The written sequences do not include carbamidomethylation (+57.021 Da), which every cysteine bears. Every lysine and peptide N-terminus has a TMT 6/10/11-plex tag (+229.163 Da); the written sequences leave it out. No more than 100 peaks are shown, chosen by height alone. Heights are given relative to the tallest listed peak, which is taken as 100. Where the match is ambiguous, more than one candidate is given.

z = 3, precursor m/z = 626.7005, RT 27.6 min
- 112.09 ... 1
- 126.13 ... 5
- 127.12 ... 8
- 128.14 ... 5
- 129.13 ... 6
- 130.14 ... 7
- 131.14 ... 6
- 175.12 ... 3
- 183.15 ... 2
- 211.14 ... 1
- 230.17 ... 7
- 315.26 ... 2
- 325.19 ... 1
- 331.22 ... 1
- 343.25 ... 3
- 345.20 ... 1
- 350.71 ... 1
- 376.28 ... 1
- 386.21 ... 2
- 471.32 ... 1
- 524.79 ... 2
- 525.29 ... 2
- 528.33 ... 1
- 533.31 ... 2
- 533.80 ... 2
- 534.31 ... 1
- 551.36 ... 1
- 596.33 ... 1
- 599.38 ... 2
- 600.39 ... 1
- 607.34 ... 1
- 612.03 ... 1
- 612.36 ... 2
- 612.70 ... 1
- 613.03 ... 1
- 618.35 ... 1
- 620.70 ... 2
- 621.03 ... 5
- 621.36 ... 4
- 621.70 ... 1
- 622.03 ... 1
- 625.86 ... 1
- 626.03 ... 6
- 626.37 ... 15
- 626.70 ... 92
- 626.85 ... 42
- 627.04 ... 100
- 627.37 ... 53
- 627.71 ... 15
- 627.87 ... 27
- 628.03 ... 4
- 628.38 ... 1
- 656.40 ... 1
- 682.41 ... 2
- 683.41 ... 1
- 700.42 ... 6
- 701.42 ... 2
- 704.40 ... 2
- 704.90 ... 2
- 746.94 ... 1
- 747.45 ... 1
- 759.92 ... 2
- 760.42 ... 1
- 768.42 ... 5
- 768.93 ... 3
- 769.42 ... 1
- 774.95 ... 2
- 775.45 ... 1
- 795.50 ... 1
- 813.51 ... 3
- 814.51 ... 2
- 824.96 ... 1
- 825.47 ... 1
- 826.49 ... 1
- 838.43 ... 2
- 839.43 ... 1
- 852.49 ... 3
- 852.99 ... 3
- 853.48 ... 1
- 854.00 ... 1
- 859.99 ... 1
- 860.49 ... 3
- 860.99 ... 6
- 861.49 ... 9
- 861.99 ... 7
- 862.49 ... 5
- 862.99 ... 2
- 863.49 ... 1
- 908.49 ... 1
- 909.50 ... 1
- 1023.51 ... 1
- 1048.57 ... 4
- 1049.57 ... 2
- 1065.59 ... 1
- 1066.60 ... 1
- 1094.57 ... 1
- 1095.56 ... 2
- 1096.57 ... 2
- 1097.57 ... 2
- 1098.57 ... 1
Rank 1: IQGATIPINQARPNR
Conf.: 99%
Mods: only the fixed ones | Formula: C78[13C]4H141N26[15N]O23 | Theoretical neutral mass: 1877.0798 Da | Error: -0.1 ppm | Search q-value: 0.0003 | Source protein: Cytosolic 10-formyltetrahydrofolate dehydrogenase (Aldh1l1, Q8R0Y6) | Order not fixed by the main ion series: P7-R12, P13-N14
Peak annotations:
mz,ion
112.09,immonium R-NH3
126.13,reporter
127.12,reporter
128.14,reporter
129.13,reporter
130.14,reporter
131.14,reporter
175.12,y1
183.15,IP-CO internal
211.14,IP internal
230.17,intact tag
315.26,a1
325.19,PIN internal
343.25,b1
386.21,y3
471.32,b2
524.79,y9-NH3²⁺
525.29,y9-NH3²⁺ M+1
528.33,b3
533.31,y9²⁺
596.33,y5-NH3
599.38,b4
620.70,precursor-H2O³⁺
621.03,precursor-NH3³⁺
621.36,precursor-NH3³⁺ M+1
621.70,precursor-NH3³⁺ M+2
622.03,precursor-NH3³⁺ M+3
626.70,precursor³⁺
627.04,precursor³⁺ M+1
627.37,precursor³⁺ M+2
682.41,b5-H2O
683.41,b5-H2O M+1
700.42,b5
701.42,b5 M+1
704.40,y13²⁺
704.90,y13²⁺ M+1
746.94,b12²⁺
747.45,b12²⁺ M+1
759.92,y14-NH3²⁺
760.42,y14-NH3²⁺ M+1
768.42,y14²⁺
768.93,y14²⁺ M+1
795.50,b6-H2O
813.51,b6
814.51,b6 M+1
838.43,y7-NH3
839.43,y7-NH3 M+1
852.49,b14²⁺
852.99,b14²⁺ M+1
1048.57,y9-NH3
1049.57,y9-NH3 M+1
1065.59,y9
1066.60,y9 M+1

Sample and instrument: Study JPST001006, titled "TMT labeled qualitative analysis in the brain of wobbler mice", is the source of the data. Source species: Mus musculus. Brain proteins digested, TMT-labelled, pooled, high-pH reversed-phase fractionated; LC-MS/MS on Q Exactive. Experimental condition: material: brain; tmt mix: wobbler and wild type; fraction: 12. Digestion: trypsin. The experiment used Q Exactive as its mass spectrometer.